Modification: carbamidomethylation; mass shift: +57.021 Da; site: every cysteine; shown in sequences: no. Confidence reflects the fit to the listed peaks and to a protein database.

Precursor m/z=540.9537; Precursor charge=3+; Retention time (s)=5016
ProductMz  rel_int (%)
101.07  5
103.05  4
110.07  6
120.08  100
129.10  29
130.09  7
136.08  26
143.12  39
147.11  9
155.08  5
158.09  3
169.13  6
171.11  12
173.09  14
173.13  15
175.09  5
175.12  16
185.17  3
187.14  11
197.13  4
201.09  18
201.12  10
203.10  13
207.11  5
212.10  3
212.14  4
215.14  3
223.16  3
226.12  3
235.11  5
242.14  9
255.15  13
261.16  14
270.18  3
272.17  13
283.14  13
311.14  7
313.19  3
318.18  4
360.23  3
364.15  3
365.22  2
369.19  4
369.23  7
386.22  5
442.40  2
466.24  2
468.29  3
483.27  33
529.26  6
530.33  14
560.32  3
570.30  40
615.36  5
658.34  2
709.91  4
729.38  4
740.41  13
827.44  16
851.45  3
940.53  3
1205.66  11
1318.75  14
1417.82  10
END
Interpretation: GIFYAELSGISPNPR
Confidence: 0.99
Modifications: none
Elemental formula: C74H113N19O22
Calculated mass: 1619.8308 Da
Precursor error: +5.2 ppm
Bonds covered: 10 of 14
From protein: Alcohol dehydrogenase iron-type/glycerol dehydrogenase GldA domain-containing protein (HMPREF9195_02382, A0AA87TDX6)
Order taken from the database: G1-I2, Y4-E6, G9-I10
Ion assignments: 120.08 = Imm-F, 570.30 = y5+, 143.12 = a2+, 483.27 = y4+, 136.08 = Imm-Y, 201.09 = internal AE, 827.44 = y8+, 175.12 = y1+, 173.13 = internal LS-CO, 173.09 = internal AE-CO, 283.14 = internal FY-CO, 272.17 = y2+, 740.41 = y7+, 255.15 = y2-NH3+, 171.11 = b2+, 201.12 = internal LS, 242.14 = y4++, 311.14 = internal FY, 386.22 = y3+, 207.11 = internal YA-CO, 235.11 = internal YA, 318.18 = b3+, 369.19 = y3-NH3+, 364.15 = internal YAE, 940.53 = y9+, 212.10 = internal PN, 158.09 = y1-NH3+, 466.24 = y4-NH3+

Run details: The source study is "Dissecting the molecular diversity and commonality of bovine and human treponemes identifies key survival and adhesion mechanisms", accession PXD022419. Sample details: organism: Treponema sp. T19; material: cell pellet. Digestion enzyme: trypsin. The mass spectrometer used for acquisition was Q Exactive.